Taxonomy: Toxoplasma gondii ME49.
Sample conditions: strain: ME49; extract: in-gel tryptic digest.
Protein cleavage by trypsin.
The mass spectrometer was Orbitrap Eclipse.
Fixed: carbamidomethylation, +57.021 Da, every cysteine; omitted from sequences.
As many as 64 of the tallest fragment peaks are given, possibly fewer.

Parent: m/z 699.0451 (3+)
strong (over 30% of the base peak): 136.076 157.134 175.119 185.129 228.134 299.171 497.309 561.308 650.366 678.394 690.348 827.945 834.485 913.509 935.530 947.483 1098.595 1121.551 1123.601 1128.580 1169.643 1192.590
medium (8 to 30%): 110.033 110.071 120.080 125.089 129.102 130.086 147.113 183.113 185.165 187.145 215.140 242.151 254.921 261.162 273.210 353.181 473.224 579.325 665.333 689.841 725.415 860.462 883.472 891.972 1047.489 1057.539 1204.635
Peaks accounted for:
ion	m/z
y1+ +K	147.113
y5+	561.308
y6+ +E	690.348
y8+ +AV	860.462
y9+ +S	947.483
y11+ +SS	1121.551
y12+ +A	1192.590
y13++ +H	665.333
y16++ +LVL	827.945
y17++ +Q	891.972
b2+ +AL	185.129
y1-H2O+	129.102
y1-NH3+	130.086
y5-CH4SO+	497.309
y7-CH4SO+	725.415
a2+	157.134
imm(H)	110.071
Proposed peptide: ALQQLVLHASSSAVEPM[Oxidation]AVK
Conf.: 0.99
Alternative assignments: none found
Source protein: GCN1, putative (TGME49_231480, S8GK91)
Taxon: Toxoplasma gondii